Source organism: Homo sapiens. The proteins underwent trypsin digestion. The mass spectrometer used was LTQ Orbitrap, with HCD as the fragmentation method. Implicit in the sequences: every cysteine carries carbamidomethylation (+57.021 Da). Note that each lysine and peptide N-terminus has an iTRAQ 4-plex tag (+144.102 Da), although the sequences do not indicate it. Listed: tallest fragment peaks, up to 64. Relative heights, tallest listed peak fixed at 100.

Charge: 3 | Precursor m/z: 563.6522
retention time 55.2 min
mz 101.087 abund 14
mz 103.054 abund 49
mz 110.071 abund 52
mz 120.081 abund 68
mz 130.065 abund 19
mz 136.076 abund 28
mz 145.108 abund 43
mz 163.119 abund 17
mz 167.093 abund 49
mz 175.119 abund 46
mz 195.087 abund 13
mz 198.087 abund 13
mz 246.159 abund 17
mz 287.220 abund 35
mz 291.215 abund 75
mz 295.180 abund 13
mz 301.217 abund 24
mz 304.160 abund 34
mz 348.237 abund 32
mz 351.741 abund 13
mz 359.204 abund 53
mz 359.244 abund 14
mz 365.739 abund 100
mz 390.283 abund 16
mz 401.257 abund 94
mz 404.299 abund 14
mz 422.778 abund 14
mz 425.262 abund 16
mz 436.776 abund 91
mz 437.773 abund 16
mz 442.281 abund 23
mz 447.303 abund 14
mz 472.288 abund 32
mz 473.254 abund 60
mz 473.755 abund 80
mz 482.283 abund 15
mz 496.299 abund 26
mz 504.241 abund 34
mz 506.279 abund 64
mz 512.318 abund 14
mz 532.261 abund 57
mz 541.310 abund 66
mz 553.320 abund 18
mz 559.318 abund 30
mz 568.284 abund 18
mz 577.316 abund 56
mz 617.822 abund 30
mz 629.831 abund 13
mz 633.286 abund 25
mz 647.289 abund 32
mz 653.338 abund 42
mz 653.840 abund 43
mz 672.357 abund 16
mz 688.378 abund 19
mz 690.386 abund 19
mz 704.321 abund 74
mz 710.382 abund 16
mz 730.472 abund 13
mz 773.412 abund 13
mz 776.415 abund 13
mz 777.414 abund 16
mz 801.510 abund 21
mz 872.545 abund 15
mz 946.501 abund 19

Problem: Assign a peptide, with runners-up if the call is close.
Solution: AKLEAAIAEAEER
Reliability: 99%
Also possible: none close

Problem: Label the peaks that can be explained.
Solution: cleaved tag at 145.108; y(1) at 175.119; b(3)++ at 301.217; y(2) at 304.160; b(4)++ at 365.739; b(5)++ at 401.257; b(6)++ at 436.776; y(4) at 504.241; y(5) at 633.286; y(6) at 704.321; b(4) at 730.472; b(5) at 801.510; b(6) at 872.545

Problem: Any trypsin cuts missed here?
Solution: Missed after K2; count 1.

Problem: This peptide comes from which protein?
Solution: Keratin, type II cytoskeletal 7 (KRT7, P08729), residues 330 to 342.